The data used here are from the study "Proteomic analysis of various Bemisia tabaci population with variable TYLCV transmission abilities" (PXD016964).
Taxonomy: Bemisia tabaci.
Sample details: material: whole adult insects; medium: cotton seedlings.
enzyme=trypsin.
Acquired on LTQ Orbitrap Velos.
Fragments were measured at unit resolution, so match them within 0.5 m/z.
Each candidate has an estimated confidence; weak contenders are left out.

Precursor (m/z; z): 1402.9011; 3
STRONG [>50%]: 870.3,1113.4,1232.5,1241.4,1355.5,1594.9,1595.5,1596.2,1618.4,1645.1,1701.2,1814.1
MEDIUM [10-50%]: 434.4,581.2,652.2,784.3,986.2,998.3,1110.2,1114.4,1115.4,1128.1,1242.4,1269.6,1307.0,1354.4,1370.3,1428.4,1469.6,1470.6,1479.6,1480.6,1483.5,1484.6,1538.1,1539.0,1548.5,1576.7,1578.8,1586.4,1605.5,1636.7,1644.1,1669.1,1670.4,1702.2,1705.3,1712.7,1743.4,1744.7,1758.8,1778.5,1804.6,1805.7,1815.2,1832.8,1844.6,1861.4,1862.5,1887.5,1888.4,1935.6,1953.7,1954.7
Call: EGVMEFLLVNHPLDC(mmts)PIC(mmts)DQGGEC(mmts)DLQDQSMAFGSDR
Certainty: fairly high, 90%
Competing matches: -
Chemical formula: C173H268N46O60S8
Calculated mass: 4205.7100 Da
Bond coverage: 19 of 36
Measured neutral mass: 4205.681 Da
Order taken from the database: E1-L7, P12-L13, P16-G21, G22-E23, D25-L26, G34-R37
Explained peaks: 581.2 (y5); 652.2 (y6); 870.3 (y8); 986.2 (y18-18(2+)); 998.3 (y9); 1113.4 (y10); 1114.4 (y10 M+1); 1232.5 (y22(2+)); 1241.4 (y11); 1242.4 (y11 M+1); 1269.6 (b11); 1307.0 (y23(2+)); 1469.6 (y13); 1470.6 (y13 M+1); 1479.6 (b13); 1480.6 (b13 M+1); 1483.5 (b26(2+)); 1538.1 (y27(2+)); 1576.7 (b14-18); 1595.5 (y28(2+)); 1596.2 (b28-18(2+)); 1605.5 (b28(2+)); 1618.4 (y14); 1645.1 (y29(2+)); 1669.1 (b29(2+)); 1701.2 (y30(2+)); 1712.7 (b30(2+)); 1778.5 (b31(2+)); 1804.6 (y16); 1814.1 (b32(2+)); 1844.6 (y17-17); 1887.5 (b33(2+))